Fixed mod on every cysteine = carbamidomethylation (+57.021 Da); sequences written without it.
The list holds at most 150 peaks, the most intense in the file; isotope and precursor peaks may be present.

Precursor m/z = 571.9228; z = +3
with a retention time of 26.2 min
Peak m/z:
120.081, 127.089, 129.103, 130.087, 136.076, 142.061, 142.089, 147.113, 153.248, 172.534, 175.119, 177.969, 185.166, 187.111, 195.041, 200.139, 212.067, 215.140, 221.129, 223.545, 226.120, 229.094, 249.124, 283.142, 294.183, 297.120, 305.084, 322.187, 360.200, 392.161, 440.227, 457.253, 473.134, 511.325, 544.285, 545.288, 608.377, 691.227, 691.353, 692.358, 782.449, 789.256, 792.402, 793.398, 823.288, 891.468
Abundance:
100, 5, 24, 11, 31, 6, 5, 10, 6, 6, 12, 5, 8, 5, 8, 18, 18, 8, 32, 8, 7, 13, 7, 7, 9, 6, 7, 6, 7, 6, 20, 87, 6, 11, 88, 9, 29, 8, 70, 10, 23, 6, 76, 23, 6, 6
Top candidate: NNYDNDSVTFSPQGR 99%
Mods: none | Elemental formula: C71H104N22O28 | Share of listed intensity explained: 72% | Backbone bonds with an ion: 9 of 14 | Source protein: Proteasome subunit alpha type (SMACR_06621, A0A8S8ZIE7) | Species: Sordaria macrospora | Measured neutral mass: 1712.747 Da | Order taken from the database: D4-S7, Q13-G14
Annotated peaks: y1 = 175.119; y3 = 360.200; y4 = 457.253; y5 = 544.285; y6 = 691.353; y7 = 792.402; y8 = 891.468; b2 = 229.094; b3 = 392.161; b7 = 823.288; y4-NH3 = 440.227; b2-NH3 = 212.067; internal TF-CO = 221.129; internal PQ = 226.120; internal TF = 249.124; internal PQG = 283.142; F immonium = 120.081; Y immonium = 136.076; y5 iso1 = 545.288; y6 iso1 = 692.358; y7 iso1 = 793.398

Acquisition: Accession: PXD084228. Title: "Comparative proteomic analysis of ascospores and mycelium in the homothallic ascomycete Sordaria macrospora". Sample origin: Sordaria macrospora. Proteins were digested with trypsin. The fragmentation method was HCD, and the measurements were made on Q Exactive HF.